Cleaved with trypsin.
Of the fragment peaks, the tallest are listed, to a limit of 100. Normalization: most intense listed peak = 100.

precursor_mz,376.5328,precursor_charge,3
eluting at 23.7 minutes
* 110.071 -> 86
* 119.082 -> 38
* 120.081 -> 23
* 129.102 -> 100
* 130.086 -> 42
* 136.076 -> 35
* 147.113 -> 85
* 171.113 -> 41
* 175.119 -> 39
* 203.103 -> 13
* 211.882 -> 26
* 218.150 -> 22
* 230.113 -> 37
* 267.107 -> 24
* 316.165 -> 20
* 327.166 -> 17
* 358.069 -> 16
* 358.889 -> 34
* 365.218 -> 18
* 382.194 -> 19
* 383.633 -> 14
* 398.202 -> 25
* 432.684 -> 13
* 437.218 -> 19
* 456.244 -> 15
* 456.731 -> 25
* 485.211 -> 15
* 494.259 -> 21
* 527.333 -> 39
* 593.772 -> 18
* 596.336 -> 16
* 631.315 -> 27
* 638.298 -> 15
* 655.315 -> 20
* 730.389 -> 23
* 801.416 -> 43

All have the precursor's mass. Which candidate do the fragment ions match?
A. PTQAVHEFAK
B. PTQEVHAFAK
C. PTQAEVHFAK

A, namely PTQAVHEFAK. A count of matched b and y ions gives 11 for A, 6 for B and 8 for C.

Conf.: secure
Annotation:
  129.102 y1-H2O
  110.071 imm(H)
  147.113 y1
  801.416 y7
  130.086 y1-NH3
  171.113 a2
  230.113 int TQ
  631.315 y5
  398.202 b4
  456.731 y8-NH3++
  267.107 int HE
  120.081 imm(F)
  730.389 y6
  218.150 y2
  494.259 y4
  316.165 y5++
  382.194 b7++
  365.218 y3
  327.166 b3
  456.244 y8-H2O++
  485.211 int HEFA